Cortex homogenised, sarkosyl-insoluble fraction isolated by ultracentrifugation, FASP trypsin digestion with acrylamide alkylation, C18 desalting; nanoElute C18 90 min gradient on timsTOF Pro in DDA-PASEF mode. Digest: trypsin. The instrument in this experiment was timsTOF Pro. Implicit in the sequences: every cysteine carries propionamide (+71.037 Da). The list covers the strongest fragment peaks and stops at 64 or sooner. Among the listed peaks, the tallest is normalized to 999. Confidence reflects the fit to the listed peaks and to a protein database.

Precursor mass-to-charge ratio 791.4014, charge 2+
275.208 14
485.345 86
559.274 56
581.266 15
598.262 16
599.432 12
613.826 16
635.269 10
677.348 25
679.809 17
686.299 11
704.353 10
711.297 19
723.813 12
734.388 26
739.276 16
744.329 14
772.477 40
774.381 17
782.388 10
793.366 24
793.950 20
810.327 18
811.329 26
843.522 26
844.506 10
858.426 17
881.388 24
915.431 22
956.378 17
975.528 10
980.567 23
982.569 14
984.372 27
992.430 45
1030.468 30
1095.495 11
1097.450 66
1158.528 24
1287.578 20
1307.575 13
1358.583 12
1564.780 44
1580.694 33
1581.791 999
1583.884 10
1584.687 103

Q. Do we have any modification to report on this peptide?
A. None.

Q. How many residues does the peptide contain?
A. Residue count: 13.

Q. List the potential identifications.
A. DLEEDHACIPIKK
Est. probability: 0.99

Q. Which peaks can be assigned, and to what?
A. 275.208 y2+, 485.345 y4+, 677.348 y11++, 711.297 a6+, 739.276 b6+, 772.477 y6+, 782.388 precursor-H2O++, 810.327 b7+, 843.522 y7+, 956.378 a8+, 980.567 y8+, 984.372 b8+, 1097.450 b9+, 1307.575 b11+, 1581.791 precursor+

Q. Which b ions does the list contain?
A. b6, b7, b8, b9 and b11.

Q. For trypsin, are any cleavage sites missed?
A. 1 altogether: after K12.

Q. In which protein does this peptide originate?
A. Elongation factor 2 (EEF2, P13639), residues 560 to 572.

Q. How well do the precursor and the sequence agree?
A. Using the theoretical m/z of 791.4007, one obtains an error of +0.9 ppm.